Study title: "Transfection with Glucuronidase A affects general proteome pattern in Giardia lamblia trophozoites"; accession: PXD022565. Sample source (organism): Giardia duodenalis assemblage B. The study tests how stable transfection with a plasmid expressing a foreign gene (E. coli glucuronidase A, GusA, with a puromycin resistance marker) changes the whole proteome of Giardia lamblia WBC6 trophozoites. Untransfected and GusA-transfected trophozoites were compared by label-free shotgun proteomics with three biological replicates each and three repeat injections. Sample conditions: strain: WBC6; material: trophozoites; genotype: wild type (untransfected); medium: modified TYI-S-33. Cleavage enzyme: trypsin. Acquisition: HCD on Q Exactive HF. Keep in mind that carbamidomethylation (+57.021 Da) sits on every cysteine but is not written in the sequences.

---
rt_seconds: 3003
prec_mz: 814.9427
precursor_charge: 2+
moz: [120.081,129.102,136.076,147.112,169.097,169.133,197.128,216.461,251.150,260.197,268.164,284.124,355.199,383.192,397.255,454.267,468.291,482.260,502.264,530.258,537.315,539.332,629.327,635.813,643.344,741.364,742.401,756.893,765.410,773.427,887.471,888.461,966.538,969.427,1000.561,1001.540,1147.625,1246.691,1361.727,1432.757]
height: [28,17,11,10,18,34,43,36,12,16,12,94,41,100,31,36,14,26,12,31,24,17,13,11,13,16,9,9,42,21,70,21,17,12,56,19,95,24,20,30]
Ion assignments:
y1+	147.112
y2+	260.197
y3+	397.255
y4+	468.291
y5+	539.332
y7+	773.427
y8+	887.471
y9+	1000.561
y10+	1147.625
y11+	1246.691
y12+	1361.727
y13+	1432.757
y14++	765.410
b2+	197.128
b3+	268.164
b4+	383.192
b5+	482.260
b6+	629.327
y1-H2O+	129.102
y14-NH3++	756.893
a2+	169.133
a4+	355.199
a5+	454.267
int PA	169.097
int HL	251.150
int PAD	284.124
int PADVF	530.258
int PADVFI	643.344
Imm-F	120.081
Candidates, best first:
#1 VPADVFINSFAAHLK 99%
PTMs: none
Error: -0.8 ppm
Intensity explained: 84%
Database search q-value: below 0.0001
Precursor neutral mass: 1627.871 Da
Residues whose order the peaks leave open: S9-F10